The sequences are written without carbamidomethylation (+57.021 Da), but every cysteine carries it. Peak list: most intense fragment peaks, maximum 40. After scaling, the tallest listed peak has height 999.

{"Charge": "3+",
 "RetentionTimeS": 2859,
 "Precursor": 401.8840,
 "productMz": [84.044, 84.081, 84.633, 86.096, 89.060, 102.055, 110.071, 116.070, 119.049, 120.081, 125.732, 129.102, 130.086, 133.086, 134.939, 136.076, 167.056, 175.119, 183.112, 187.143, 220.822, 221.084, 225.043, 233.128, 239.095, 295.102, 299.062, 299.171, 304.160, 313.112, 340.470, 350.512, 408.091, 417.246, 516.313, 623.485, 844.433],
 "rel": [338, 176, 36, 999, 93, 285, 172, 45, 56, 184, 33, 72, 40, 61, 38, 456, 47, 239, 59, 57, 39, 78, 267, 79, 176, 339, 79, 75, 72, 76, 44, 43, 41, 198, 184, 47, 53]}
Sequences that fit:
1. QGLPYEVIER [99%]
Chemical formula: C54H86N14O17; Monoisotopic mass: 1202.6295 Da; Intensity explained: 53%; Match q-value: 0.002; Measured neutral mass: 1202.630 Da; Order taken from the database: Q1-L3, P4-E6
Fragment assignments: 175.119 (y1 +R); 304.160 (y2 +E); 417.246 (y3 +I); 516.313 (y4 +V); 299.171 (b3 +QGL); 84.044 (imm(E-H2O)); 86.096 (imm(L/I)); 102.055 (imm(E)); 136.076 (imm(Y))

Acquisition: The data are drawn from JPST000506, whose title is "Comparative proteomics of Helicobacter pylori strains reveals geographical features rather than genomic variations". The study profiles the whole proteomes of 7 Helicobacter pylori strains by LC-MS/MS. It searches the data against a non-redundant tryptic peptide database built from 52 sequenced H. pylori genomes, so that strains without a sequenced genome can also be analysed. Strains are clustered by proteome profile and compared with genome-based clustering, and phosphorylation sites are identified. Recorded for this sample: organism: Helicobacter pylori. The peptides result from digestion with trypsin.